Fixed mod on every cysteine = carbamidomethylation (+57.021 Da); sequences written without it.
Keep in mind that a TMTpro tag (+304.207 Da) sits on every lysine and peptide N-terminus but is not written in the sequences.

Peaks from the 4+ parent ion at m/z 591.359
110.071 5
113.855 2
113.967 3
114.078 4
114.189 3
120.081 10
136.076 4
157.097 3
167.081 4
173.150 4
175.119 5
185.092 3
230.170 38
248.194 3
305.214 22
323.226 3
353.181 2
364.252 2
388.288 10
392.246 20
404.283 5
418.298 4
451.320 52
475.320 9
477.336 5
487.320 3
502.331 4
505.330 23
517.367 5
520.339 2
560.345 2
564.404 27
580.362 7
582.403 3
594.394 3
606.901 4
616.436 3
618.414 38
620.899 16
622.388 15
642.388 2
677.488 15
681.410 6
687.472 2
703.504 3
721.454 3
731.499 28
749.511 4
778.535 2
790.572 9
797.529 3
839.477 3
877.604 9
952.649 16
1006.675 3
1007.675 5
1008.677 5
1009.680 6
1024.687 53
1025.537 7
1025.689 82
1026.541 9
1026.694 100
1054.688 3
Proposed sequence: LGFVSKPSVSATEK
Probability: 99%
Also possible: none close
Calculated mass: 2361.4089 Da; Explained intensity: 20%; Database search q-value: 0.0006; Species: Homo sapiens; Precursor neutral mass: 2361.407 Da; Order taken from the database: S5-K6, P7-V9, S10-A11
Ions assigned: 120.08 immonium F, 305.21 tag ion, 418.30 b1, 451.32 y1, 475.32 b2, 580.36 y2, 594.39 a3, 620.90 b6^2+, 622.39 b3, 681.41 y3, 721.45 b4, 839.48 y5

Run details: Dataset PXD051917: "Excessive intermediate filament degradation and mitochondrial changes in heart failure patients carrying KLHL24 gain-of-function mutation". Species sampled: Homo sapiens. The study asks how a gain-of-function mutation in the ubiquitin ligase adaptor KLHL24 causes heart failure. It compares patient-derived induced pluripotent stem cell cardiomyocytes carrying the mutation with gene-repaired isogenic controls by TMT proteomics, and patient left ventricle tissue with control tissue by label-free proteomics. Proteins were cut into peptides with trypsin. Precursors were fragmented using HCD; instrument: Orbitrap Exploris 480.